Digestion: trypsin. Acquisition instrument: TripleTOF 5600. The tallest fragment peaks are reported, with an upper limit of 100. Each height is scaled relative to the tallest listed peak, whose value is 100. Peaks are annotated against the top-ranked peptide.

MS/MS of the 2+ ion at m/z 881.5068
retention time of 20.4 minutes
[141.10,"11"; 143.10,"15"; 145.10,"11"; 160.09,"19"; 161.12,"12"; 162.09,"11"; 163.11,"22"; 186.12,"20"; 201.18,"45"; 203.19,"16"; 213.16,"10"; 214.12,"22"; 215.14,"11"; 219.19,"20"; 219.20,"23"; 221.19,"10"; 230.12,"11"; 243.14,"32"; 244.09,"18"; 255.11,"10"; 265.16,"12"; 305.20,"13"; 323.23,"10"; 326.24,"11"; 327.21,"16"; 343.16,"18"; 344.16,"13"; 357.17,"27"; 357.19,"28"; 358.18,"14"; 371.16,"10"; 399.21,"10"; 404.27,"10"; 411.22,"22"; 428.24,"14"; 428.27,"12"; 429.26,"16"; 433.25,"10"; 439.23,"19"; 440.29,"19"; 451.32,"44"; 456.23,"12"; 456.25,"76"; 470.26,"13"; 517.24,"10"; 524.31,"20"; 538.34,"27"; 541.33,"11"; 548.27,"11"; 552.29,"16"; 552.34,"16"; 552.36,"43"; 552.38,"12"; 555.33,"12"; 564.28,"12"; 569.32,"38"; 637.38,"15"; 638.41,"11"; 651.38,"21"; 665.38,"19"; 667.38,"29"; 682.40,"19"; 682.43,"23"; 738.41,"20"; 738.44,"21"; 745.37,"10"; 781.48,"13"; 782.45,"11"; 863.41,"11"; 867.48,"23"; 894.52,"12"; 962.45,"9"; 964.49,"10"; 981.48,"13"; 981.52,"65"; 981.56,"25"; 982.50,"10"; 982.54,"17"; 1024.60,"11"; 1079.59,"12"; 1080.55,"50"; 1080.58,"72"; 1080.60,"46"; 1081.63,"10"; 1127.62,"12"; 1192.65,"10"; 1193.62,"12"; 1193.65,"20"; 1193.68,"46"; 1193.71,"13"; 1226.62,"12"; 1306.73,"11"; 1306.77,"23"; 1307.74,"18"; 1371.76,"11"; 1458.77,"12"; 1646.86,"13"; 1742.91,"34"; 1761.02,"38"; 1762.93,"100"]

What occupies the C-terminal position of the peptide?
Lysine, K.

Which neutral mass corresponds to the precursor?
1760.999 Da, from (m/z − 1.00728) × 2.

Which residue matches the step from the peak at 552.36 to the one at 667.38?
Taking the difference yields 115.02, in agreement with aspartate (D), residue mass 115.03.

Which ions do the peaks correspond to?
215.14: a(2), 326.24: int. VLI, 357.17: b(3), 439.23: b(4)-NH3, 440.29: int. NVLI, 451.32: y(1), 456.25: b(4), 552.36: y(2), 569.32: b(5), 665.38: b(6)-NH3, 667.38: y(3), 682.40: b(6), 738.44: y(4), 781.48: b(7), 867.48: y(5), 964.49: y(6)-NH3, 981.52: y(6), 1080.58: y(7), 1193.62: b(11)-NH3, 1193.68: y(8), 1306.77: y(9)

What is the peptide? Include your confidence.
{"LENVLIVNEADTK(+304.21)": "very strong"}

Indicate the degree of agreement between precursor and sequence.
Calculated m/z: 881.4986; error: +9.3 ppm.

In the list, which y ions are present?
y1, y2, y3, y4, y5, y6, y7, y8 and y9.

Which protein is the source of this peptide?
Xaa-Pro aminopeptidase P (Ahy_B05g079414, A0A444Z9S5), residues 598 to 610.

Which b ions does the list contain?
b3, b4, b5, b6 and b7.